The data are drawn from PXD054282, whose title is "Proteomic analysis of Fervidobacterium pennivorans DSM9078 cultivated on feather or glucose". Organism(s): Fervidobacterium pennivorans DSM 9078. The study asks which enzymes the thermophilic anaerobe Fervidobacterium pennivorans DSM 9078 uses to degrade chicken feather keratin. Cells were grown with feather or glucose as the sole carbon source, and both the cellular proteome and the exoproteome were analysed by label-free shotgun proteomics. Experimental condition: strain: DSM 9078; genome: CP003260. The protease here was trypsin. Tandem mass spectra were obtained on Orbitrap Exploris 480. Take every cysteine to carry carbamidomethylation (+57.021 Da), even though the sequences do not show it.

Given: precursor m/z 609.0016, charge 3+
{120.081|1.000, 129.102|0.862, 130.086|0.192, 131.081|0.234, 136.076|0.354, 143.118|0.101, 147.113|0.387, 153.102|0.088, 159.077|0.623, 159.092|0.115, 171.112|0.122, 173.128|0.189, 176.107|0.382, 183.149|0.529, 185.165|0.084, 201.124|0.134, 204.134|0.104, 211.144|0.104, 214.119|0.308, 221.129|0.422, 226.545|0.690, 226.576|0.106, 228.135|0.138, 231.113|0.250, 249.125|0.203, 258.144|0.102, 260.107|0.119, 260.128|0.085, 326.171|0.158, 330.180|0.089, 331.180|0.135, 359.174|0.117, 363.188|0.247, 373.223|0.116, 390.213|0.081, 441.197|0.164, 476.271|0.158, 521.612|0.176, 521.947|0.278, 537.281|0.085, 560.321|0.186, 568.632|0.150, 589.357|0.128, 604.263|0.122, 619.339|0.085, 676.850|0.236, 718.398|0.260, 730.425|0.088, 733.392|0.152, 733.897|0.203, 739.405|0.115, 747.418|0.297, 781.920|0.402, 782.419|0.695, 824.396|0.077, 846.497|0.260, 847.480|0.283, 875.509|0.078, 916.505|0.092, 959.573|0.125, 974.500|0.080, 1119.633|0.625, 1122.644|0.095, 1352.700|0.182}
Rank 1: FTVAGMVPFKPIFWGK
Estimated probability: 99%
Modified residues: none; Chemical formula: C92H133N19O18S; Explained intensity: 40%; Cleavages seen: 9 of 15; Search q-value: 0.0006; Protein: Alanine--tRNA ligase (alaS, H9U9P0); Organism: Fervidobacterium pennivorans; Neutral mass: 1823.983 Da; Termini: one end was not made by the enzyme; Residues the ladder does not order: F1-T2, A4-V7, P8-F9, P11-I12
Identified fragments:
* 120.081 = imm. F
* 129.102 = y1-H2O
* 130.086 = y1-NH3
* 147.113 = y1
* 159.092 = imm. W
* 204.134 = y2
* 221.129 = a2
* 228.135 = int. VAG
* 231.113 = b2-H2O
* 249.125 = b2
* 260.107 = int. AGM
* 330.180 = b3-H2O
* 359.174 = int. VAGM
* 373.223 = int. PFK
* 390.213 = y3
* 537.281 = y4
* 560.321 = y9++
* 718.398 = b13++
* 730.425 = int. PFKPIF
* 739.405 = y13++
* 747.418 = y6
* 875.509 = y7
* 1119.633 = y9